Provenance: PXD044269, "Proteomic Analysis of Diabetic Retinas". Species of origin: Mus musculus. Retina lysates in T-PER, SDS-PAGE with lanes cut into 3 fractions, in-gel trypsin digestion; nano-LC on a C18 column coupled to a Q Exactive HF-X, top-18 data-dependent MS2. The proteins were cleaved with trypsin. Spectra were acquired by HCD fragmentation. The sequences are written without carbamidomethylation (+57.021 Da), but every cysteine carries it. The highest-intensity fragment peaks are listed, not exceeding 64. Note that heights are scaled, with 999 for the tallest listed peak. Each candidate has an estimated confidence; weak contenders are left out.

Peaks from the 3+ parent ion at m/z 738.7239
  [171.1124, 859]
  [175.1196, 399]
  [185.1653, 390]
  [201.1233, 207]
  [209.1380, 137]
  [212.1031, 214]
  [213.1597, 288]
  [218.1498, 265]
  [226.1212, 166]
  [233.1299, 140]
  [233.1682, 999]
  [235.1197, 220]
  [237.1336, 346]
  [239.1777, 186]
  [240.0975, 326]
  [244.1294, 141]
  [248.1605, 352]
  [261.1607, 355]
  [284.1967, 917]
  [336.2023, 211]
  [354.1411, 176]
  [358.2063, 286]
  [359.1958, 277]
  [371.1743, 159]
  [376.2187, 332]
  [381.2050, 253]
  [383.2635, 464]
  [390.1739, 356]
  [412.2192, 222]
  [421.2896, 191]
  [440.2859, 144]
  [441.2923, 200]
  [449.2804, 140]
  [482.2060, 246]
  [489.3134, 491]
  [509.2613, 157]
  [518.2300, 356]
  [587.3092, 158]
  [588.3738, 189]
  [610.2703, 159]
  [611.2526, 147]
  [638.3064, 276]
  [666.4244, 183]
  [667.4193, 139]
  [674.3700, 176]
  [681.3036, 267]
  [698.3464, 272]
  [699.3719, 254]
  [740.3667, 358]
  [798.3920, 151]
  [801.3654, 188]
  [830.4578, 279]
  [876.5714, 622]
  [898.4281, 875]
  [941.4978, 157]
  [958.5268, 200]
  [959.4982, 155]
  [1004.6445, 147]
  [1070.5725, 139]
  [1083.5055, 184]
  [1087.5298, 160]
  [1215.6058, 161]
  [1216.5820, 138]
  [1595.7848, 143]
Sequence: AVLVVHPDKATGQPYEQYAK (90%)
Calculated mass: 2213.1481 Da; Precursor mass error: +0.8 ppm; Intensity explained: 29%; Precursor neutral mass: 2213.150 Da; Order not fixed by the main ion series: A1-V2, V5-H6, P7-T11, G12-Q13, E16-Y18, A19-K20
Ions assigned:
  [171.1124, 859] b(2)
  [175.1196, 399] none
  [185.1653, 390] none
  [201.1233, 207] y(2)-17
  [209.1380, 137] none
  [212.1031, 214] none
  [213.1597, 288] none
  [218.1498, 265] y(2)
  [226.1212, 166] none
  [233.1299, 140] none
  [233.1682, 999] none
  [235.1197, 220] none
  [237.1336, 346] none
  [239.1777, 186] none
  [240.0975, 326] none
  [244.1294, 141] none
  [248.1605, 352] none
  [261.1607, 355] none
  [284.1967, 917] b(3)
  [336.2023, 211] internal VVH
  [354.1411, 176] none
  [358.2063, 286] internal KATG
  [359.1958, 277] none
  [371.1743, 159] none
  [376.2187, 332] none
  [381.2050, 253] none
  [383.2635, 464] b(4)
  [390.1739, 356] none
  [412.2192, 222] internal PDKA
  [421.2896, 191] none
  [440.2859, 144] none
  [441.2923, 200] none
  [449.2804, 140] none
  [482.2060, 246] none
  [489.3134, 491] none
  [509.2613, 157] none
  [518.2300, 356] none
  [587.3092, 158] none
  [588.3738, 189] none
  [610.2703, 159] none
  [611.2526, 147] none
  [638.3064, 276] y(5)
  [666.4244, 183] none
  [667.4193, 139] none
  [674.3700, 176] none
  [681.3036, 267] none
  [698.3464, 272] none
  [699.3719, 254] none
  [740.3667, 358] none
  [798.3920, 151] y(14)(2+)
  [801.3654, 188] y(6)
  [830.4578, 279] none
  [876.5714, 622] none
  [898.4281, 875] y(7)
  [941.4978, 157] none
  [958.5268, 200] none
  [959.4982, 155] none
  [1004.6445, 147] none
  [1070.5725, 139] none
  [1083.5055, 184] y(9)
  [1087.5298, 160] none
  [1215.6058, 161] none
  [1216.5820, 138] none
  [1595.7848, 143] y(14)